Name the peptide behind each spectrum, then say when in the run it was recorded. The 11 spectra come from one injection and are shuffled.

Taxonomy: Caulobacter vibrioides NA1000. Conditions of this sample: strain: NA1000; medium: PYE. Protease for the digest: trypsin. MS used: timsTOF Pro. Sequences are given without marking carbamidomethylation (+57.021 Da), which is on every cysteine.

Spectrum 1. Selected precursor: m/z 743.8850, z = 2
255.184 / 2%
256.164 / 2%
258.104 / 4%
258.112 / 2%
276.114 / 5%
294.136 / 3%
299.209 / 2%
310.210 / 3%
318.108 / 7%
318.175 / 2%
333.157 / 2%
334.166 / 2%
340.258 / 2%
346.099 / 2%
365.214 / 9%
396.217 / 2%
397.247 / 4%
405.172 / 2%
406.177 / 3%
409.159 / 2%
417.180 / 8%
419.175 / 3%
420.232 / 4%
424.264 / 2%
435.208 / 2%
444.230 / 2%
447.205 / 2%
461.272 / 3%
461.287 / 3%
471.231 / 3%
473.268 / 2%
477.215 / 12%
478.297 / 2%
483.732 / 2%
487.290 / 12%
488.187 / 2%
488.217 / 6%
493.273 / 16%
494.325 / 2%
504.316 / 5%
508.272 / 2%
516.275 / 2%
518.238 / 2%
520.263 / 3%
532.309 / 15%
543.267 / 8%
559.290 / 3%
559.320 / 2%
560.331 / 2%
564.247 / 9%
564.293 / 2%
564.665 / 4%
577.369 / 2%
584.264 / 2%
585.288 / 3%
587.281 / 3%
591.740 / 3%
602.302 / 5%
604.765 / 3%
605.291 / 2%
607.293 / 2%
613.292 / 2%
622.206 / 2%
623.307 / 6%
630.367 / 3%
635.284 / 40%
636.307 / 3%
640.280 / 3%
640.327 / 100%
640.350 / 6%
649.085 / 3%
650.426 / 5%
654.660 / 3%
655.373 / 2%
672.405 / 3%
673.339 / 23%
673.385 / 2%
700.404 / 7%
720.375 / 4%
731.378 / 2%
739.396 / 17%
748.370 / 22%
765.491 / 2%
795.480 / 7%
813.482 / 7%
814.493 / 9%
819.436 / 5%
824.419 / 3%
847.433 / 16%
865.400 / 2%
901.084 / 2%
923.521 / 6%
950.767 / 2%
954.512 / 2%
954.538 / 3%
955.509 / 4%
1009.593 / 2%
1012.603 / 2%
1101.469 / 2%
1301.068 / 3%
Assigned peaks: y2 +QE 276.114 | y5 +PAV 543.267 | y6 +P 640.327 | y7 +V 739.396 | y9 +AI 923.521 | b3 +DAM 318.108 | b4 +V 417.180 | b5 +F 564.247 | b6 +A 635.284 | b7 +I 748.370 | b8 +V 847.433 | y2-H2O 258.112 | y6-NH3 623.307 | a6 607.293 | a7 720.375 | a8 819.436 | internal IVP 310.210 | internal PPAVQ 493.273
Proposed peptide: DAMVFAIVPPAVQE
Posterior probability: 0.99
Retention time: 56.2 min

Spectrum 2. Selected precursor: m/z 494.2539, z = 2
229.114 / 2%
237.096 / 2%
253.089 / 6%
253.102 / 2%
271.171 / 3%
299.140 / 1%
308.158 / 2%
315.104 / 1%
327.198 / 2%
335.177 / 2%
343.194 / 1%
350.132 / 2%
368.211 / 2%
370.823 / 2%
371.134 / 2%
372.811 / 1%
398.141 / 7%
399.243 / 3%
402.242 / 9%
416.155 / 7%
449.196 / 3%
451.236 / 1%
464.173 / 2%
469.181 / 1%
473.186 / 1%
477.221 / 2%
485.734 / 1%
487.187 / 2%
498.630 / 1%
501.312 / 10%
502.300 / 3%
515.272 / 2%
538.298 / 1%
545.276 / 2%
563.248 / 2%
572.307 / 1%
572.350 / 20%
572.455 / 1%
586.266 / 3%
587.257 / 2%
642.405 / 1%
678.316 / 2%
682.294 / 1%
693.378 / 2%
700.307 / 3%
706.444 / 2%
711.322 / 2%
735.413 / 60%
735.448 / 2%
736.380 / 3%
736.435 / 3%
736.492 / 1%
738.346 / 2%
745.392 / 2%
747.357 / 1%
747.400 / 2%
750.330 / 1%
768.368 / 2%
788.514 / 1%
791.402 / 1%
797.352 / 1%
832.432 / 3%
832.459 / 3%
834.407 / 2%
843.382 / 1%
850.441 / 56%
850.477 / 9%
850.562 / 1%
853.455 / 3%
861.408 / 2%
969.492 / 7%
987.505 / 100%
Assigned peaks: y3 +NLR 402.242 | y4 +V 501.312 | y5 +A 572.350 | y6 +Y 735.413 | y6^2+ 368.211 | y7 +D 850.441 | b2 +HD 253.089 | b3 +Y 416.155 | b4 +A 487.187 | b5 +V 586.266 | b6 +N 700.307 | y7-H2O 832.432 | b3-H2O 398.141 | b4-H2O 469.181 | b6-H2O 682.294 | parent-NH3^2+ 485.734 | internal DYA 350.132
Proposed peptide: HDYAVNLR
Posterior probability: 0.99
Retention time: 20.8 min

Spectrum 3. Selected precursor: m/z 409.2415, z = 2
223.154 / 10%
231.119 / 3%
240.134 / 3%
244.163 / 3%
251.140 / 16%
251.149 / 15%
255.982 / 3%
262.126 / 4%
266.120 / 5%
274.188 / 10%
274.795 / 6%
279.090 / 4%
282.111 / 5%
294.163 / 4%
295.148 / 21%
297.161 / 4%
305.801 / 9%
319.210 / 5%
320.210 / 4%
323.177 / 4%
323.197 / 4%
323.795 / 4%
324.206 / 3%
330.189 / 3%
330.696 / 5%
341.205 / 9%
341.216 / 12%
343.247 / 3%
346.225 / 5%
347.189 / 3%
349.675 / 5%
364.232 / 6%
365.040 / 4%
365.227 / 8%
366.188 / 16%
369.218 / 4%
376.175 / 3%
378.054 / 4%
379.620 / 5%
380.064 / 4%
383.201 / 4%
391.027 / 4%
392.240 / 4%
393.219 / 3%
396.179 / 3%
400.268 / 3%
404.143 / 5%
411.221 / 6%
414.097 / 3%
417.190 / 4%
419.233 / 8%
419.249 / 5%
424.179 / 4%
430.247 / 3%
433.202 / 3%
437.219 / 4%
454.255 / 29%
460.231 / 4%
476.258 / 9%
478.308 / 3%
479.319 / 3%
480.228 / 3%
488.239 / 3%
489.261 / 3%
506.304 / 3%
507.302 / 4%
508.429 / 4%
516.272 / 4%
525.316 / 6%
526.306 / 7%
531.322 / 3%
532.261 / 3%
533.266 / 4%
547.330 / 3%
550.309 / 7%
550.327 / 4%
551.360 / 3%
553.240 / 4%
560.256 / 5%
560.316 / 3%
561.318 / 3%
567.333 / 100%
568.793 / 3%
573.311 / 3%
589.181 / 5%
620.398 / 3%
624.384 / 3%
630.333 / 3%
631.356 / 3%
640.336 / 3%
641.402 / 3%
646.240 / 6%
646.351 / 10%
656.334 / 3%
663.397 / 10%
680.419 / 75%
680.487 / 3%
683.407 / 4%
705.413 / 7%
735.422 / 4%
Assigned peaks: y4 454.255 | y5 +L 567.333 | y6 +L 680.419 | b2 +HL 251.149 | b3 +L 364.232 | b5 +AA 506.304 | y2-NH3 295.148 | y3-NH3 366.188 | y4-NH3 437.219 | y5-NH3 550.309 | y6-NH3 663.397 | b3-H2O 346.225 | a2 223.154 | a5 478.308
Proposed peptide: HLLAAHR
Posterior probability: 0.85
Retention time: 13.7 min

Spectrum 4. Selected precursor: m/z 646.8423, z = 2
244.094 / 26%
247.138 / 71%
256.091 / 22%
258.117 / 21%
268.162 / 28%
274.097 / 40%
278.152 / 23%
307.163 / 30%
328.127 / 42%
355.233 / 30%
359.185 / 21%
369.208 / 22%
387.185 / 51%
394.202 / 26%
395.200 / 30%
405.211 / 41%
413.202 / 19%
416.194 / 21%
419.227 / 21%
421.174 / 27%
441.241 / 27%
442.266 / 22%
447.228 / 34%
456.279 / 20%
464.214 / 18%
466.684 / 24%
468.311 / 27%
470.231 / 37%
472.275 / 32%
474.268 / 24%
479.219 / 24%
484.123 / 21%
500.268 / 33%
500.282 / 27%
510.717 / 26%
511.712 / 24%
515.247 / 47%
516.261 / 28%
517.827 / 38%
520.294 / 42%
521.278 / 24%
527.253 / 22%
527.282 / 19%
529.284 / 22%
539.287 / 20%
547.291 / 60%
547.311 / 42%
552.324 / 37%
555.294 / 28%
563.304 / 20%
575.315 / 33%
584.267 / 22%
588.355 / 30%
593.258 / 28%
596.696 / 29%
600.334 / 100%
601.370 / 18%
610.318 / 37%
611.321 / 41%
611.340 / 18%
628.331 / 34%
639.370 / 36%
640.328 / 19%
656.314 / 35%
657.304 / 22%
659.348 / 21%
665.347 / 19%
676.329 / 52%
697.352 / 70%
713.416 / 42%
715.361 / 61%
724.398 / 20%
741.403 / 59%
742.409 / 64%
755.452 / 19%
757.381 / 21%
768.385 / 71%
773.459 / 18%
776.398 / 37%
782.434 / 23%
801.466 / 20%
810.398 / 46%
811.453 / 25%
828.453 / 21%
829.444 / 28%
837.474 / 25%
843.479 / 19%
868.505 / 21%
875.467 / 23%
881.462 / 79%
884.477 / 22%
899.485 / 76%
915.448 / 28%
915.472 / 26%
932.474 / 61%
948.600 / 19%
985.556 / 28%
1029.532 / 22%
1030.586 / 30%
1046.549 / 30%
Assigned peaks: y3 +FVE 394.202 | y6 +ISA 665.347 | b4 387.185 | b5 +L 500.268 | b7 +GA 628.331 | b8 +I 741.403 | b9 +S 828.453 | b10 +A 899.485 | b11 +F 1046.549 | y4-H2O 447.228 | b3-H2O 256.091 | b6-H2O 539.287 | b7-H2O 610.318 | b10-H2O 881.462 | a5 472.275 | a7 600.334 | a8 713.416
Proposed peptide: TGDLLGAISAFVE
Posterior probability: 0.99
Retention time: 61.4 min

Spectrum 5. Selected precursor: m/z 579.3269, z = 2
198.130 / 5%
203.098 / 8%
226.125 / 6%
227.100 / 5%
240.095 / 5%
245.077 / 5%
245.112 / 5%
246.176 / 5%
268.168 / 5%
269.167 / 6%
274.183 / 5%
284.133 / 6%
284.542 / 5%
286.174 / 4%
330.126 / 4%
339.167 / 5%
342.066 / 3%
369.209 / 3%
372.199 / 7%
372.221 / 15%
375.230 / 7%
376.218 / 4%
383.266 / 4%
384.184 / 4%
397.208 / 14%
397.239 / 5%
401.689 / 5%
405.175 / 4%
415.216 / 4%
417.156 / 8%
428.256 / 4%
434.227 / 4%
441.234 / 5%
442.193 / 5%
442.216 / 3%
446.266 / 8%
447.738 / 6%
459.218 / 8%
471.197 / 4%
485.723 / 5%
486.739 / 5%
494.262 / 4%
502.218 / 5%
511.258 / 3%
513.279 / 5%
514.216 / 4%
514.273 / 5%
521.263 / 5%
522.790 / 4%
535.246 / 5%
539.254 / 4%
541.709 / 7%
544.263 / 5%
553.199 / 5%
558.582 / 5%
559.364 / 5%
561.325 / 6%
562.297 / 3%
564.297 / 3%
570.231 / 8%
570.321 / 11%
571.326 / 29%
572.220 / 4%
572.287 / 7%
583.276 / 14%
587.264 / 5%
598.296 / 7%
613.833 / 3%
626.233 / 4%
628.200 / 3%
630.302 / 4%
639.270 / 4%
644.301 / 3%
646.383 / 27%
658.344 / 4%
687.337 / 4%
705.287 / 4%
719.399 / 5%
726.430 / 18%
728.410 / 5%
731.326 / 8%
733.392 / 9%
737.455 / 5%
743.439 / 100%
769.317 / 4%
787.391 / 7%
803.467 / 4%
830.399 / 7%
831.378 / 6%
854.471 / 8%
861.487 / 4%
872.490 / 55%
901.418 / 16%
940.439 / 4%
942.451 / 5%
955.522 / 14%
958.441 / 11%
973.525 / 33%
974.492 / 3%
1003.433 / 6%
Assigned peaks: y2 +VR 274.183 | y3 +T 375.230 | y4 +A 446.266 | y5 +L 559.364 | y6 +S 646.383 | y7 +P 743.439 | y7^2+ 372.221 | y8 +E 872.490 | y9 +T 973.525 | b3 +ALT 286.174 | b4 +E 415.216 | y4-H2O 428.256 | y8-H2O 854.471 | y9-H2O 955.522 | b3-H2O 268.168 | b4-H2O 397.208 | b5-H2O 494.262 | parent-H2O^2+ 570.321 | internal EP 227.100 | internal PSLA 369.209 | internal LTEP 441.234
Proposed peptide: ALTEPSLATVR
Posterior probability: 0.99
Retention time: 29.2 min

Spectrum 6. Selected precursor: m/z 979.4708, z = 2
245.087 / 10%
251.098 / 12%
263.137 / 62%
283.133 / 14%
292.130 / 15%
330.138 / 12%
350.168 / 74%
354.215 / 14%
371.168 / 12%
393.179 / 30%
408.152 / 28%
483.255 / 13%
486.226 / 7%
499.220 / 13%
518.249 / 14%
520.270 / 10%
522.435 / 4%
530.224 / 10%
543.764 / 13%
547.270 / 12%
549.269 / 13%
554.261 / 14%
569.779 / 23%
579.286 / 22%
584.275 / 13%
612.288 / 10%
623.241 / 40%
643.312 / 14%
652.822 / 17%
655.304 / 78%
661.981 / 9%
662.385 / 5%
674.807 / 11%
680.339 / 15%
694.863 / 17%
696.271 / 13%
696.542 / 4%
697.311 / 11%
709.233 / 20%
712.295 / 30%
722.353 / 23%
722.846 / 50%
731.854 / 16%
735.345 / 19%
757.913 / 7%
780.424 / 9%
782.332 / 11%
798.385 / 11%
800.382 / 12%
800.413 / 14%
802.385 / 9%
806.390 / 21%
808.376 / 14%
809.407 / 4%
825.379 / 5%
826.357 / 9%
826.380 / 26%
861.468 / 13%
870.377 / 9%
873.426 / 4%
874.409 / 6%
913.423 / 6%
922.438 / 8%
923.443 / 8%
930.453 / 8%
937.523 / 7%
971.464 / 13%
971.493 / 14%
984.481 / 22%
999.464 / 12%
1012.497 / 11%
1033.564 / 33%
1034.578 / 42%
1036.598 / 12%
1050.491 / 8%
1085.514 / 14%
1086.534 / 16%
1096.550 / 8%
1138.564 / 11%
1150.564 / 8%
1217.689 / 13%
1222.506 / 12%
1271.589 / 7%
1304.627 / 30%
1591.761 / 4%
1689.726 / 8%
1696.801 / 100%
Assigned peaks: y2 +PF 263.137 | y3 +S 350.168 | y5 +GF 554.261 | y6 +T 655.304 | y7 +F 802.385 | y8 +A 873.426 | b5 483.255 | b9 913.423 | b10 +A 984.481 | b11 +T 1085.514 | b6-H2O 579.286 | b7-H2O 680.339 | b12-H2O 1138.564 | b16-NH3 1591.761 | internal GFS 292.130
Proposed peptide: TPANVNTTNATAFTGFSPF
Posterior probability: 0.99
Retention time: 53.2 min

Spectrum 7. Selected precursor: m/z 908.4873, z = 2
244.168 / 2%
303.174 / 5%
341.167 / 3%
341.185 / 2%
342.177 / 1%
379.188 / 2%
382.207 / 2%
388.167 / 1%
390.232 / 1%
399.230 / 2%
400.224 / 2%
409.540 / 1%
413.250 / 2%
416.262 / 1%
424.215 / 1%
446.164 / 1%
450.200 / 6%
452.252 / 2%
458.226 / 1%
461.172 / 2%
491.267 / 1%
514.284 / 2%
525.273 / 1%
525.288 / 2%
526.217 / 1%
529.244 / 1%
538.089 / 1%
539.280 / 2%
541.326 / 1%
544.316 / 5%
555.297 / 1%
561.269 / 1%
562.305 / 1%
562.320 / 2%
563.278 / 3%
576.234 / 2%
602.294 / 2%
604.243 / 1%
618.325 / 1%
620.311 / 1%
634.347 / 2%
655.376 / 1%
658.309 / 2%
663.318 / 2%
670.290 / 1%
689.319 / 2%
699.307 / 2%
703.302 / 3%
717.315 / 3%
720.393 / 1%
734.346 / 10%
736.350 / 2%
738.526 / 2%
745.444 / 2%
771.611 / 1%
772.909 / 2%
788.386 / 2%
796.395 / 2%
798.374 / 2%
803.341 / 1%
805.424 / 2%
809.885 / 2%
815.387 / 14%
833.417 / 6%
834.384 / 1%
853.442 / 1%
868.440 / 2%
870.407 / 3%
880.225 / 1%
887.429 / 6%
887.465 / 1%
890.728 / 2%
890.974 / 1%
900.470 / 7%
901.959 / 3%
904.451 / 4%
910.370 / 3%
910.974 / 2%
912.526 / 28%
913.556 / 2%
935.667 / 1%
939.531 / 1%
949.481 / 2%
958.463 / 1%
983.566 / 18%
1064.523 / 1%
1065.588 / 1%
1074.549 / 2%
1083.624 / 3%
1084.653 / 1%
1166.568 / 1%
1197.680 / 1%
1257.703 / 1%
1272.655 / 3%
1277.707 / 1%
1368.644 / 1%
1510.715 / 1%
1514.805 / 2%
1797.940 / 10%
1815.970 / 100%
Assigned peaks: y2 +QR 303.174 | y3 +I 416.262 | y5 +GA 544.316 | y9 912.526 | y10 +A 983.566 | y15^2+ 772.909 | b4 400.224 | b5 +Y 563.278 | b6 +G 620.311 | b7 +N 734.346 | b8 +V 833.417 | b9 +A 904.451 | b13 1272.655 | y3-NH3 399.230 | y11-NH3 1065.588 | b4-H2O 382.207 | b6-H2O 602.294 | b7-NH3 717.315 | b9-NH3 887.429 | a3 244.168 | a8 805.424 | parent 1815.970 | internal GNVA 342.177 | internal GTQY 450.200
Proposed peptide: IGTQYGNVAPATVGAIQR
Posterior probability: 0.99
Retention time: 30.2 min

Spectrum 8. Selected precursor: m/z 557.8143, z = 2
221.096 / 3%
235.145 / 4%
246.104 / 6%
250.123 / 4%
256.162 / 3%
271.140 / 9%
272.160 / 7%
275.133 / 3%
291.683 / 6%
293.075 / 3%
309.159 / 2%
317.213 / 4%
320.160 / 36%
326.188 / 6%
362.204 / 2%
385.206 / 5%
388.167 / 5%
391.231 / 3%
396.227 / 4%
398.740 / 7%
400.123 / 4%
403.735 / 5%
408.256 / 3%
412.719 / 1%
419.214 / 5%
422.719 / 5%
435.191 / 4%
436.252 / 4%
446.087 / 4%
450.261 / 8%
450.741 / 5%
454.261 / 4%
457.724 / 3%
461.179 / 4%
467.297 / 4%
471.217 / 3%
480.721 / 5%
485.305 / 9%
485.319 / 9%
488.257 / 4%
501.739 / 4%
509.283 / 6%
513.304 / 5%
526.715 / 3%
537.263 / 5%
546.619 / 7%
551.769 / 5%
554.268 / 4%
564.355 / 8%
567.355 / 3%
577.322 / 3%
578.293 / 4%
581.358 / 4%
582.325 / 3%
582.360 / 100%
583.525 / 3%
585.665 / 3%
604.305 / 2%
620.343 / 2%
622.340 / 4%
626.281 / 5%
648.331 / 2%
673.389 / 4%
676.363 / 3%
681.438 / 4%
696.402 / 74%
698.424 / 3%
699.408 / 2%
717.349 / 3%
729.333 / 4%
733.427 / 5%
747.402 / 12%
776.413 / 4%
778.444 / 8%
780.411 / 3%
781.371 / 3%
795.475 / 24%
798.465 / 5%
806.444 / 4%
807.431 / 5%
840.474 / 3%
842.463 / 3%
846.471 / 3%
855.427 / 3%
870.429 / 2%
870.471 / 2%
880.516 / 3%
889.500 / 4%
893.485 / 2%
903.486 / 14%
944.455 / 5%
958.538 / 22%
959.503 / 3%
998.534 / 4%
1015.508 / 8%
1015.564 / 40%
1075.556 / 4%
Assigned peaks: y3 +GLK 317.213 | y5 +PA 485.305 | y6 +P 582.360 | y6^2+ 291.683 | y7 +N 696.402 | y8 +V 795.475 | y9 +Y 958.538 | y10 +G 1015.564 | b3 +VGY 320.160 | b9 855.427 | y8-NH3 778.444 | y10-NH3 998.534 | b8-H2O 780.411 | internal PPAGL 436.252
Proposed peptide: VGYVNPPAGLK
Posterior probability: 0.99
Retention time: 27.3 min

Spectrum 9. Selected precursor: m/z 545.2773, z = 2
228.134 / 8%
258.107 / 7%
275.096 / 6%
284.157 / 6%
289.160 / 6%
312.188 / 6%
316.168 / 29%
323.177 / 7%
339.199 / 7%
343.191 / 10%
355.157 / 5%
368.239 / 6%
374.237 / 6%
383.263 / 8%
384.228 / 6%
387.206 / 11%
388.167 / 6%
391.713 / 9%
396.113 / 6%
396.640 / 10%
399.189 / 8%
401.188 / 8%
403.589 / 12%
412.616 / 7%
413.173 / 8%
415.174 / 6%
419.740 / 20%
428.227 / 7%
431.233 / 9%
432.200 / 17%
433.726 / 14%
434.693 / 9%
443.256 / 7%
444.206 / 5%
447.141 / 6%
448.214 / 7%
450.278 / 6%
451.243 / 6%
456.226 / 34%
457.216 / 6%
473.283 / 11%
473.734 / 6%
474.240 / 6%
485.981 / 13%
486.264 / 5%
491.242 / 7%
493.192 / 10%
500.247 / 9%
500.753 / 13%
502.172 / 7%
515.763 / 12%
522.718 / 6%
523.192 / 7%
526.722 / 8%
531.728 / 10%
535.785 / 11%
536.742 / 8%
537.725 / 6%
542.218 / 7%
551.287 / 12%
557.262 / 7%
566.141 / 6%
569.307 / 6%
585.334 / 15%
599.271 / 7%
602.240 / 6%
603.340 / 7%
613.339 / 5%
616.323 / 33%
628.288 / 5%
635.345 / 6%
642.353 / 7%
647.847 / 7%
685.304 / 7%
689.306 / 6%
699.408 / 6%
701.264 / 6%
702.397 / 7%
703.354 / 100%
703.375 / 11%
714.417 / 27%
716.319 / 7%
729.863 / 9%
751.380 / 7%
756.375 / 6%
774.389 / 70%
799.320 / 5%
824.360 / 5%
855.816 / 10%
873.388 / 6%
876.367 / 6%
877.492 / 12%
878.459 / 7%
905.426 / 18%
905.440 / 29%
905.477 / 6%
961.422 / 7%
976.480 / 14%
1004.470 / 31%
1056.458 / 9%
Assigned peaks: y3 +PCR 432.200 | y5 +IA 616.323 | y6 +S 703.354 | y7 +A 774.389 | y8 +M 905.440 | y9 +A 976.480 | b3 +IAM 316.168 | b4 +A 387.206 | b5 +S 474.240 | y3-NH3 415.174 | y7-H2O 756.375 | y8-H2O^2+ 444.206 | b5-H2O 456.226 | b6-H2O 569.307
Proposed peptide: IAMASIAPCR
Posterior probability: 0.99
Retention time: 27.4 min

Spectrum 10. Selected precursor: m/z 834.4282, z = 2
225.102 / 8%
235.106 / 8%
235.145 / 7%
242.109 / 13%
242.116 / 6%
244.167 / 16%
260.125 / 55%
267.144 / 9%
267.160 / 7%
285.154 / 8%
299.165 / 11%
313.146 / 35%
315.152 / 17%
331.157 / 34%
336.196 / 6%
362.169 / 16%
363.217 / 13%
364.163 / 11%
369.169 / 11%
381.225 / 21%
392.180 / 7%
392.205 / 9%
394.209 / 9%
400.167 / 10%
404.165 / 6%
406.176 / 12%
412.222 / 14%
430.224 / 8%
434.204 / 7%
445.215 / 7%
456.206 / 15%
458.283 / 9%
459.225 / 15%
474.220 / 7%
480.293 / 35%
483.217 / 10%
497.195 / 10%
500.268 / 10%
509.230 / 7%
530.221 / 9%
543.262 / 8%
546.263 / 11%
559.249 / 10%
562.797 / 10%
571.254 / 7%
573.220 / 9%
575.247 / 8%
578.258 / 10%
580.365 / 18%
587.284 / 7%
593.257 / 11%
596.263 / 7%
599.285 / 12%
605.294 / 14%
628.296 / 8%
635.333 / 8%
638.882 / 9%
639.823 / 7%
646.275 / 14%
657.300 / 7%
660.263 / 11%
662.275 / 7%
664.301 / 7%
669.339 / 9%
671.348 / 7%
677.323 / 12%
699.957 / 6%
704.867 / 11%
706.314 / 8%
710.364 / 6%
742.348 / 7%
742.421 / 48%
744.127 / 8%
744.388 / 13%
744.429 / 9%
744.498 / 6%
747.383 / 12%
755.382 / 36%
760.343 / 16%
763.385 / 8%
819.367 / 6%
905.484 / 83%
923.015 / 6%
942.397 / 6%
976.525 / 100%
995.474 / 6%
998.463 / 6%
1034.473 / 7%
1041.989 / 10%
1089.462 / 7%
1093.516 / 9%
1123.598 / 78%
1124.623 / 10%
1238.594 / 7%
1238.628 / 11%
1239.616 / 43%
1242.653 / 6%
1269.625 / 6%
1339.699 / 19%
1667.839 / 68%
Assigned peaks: y2 +PK 244.167 | y3 +H 381.225 | y4 +V 480.293 | y6 +YV 742.421 | y7 +Y 905.484 | y8 +A 976.525 | y9 +F 1123.598 | y10 +D 1238.628 | y11^2+ +V 669.339 | y12^2+ +A 704.867 | y13^2+ +T 755.382 | b3 +AST 260.125 | b4 +A 331.157 | b5 +V 430.224 | y3-H2O 363.217 | b3-H2O 242.116 | b4-H2O 313.146 | b5-H2O 412.222 | b12-H2O 1269.625 | parent 1667.839 | internal AY 235.106 | internal VDF 362.169
Proposed peptide: ASTAVDFAYYVVHPK
Posterior probability: 0.99
Retention time: 42.2 min

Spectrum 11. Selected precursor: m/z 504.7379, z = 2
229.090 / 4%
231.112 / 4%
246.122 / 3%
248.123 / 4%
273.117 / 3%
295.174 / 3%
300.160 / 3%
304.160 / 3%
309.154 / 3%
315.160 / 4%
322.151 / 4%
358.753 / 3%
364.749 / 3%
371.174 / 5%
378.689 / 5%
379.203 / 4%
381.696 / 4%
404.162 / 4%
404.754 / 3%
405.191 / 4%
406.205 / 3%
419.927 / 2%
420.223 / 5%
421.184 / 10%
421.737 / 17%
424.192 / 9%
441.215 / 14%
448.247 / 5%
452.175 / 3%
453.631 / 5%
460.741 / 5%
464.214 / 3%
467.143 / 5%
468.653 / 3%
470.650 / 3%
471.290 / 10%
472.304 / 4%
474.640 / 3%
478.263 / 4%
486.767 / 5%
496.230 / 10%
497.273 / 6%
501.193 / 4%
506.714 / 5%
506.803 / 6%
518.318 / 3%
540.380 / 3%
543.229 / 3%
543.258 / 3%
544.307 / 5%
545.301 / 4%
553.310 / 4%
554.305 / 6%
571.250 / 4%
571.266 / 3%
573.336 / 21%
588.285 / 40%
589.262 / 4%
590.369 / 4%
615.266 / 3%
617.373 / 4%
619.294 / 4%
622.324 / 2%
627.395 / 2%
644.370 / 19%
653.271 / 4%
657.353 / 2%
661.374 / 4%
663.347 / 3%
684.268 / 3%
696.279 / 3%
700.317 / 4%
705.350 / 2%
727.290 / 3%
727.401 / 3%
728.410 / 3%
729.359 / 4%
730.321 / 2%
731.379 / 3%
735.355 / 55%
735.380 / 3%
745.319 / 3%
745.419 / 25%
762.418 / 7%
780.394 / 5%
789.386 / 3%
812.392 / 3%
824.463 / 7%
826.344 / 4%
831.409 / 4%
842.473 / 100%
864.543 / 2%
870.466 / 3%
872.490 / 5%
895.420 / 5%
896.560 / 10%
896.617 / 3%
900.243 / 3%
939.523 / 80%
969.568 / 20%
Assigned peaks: y2 +ER 304.160 | y3 +H 441.215 | y4 +F 588.285 | y5 +F 735.355 | b3 +CLF 421.184 | y3-NH3 424.192 | y4-NH3 571.266 | y6-NH3 831.409 | a2 246.122 | parent-NH3^2+ 496.230
Proposed peptide: CLFFHER
Posterior probability: 0.90
Retention time: 26.6 min